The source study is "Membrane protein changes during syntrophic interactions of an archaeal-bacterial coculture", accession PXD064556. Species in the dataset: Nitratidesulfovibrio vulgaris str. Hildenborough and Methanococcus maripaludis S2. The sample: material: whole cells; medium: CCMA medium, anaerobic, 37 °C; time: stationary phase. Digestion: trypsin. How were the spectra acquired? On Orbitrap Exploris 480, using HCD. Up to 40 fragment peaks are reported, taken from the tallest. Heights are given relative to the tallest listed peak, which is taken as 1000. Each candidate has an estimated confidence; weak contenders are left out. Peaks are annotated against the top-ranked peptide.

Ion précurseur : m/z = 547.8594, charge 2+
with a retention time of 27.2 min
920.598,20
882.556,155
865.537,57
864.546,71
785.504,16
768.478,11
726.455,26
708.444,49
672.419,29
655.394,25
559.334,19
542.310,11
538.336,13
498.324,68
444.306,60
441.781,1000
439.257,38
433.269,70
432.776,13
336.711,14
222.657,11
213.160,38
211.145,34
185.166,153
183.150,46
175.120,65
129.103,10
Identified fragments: y1 (175.120), y3 (444.306), y4 (559.334), y5 (672.419), y5(2+) (336.711), y6 (785.504), y7 (882.556), y7(2+) (441.781), y8(2+) (498.324), b2 (213.160), b8 (920.598), y4-NH3 (542.310), y5-NH3 (655.394), y6-NH3 (768.478), y7-H2O (864.546), y7-NH3 (865.537), y7-H2O(2+) (432.776), y7-NH3(2+) (433.269), a2 (185.166), int. IP-CO (183.150), int. IP (211.145), int. PIID (439.257), int. PIIDLR (708.444)
Top candidate: VIPIIDLRR, probability 99%
PTMs: none
Elemental formula: C50H91N15O12
Error: +6.5 ppm
Explained intensity: 97%
Bond coverage: 7 of 8
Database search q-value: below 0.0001
Source protein: Chemotaxis protein CheW (cheW-2, Q72AT6)
Organism: Nitratidesulfovibrio vulgaris
Neutral mass: 1093.704 Da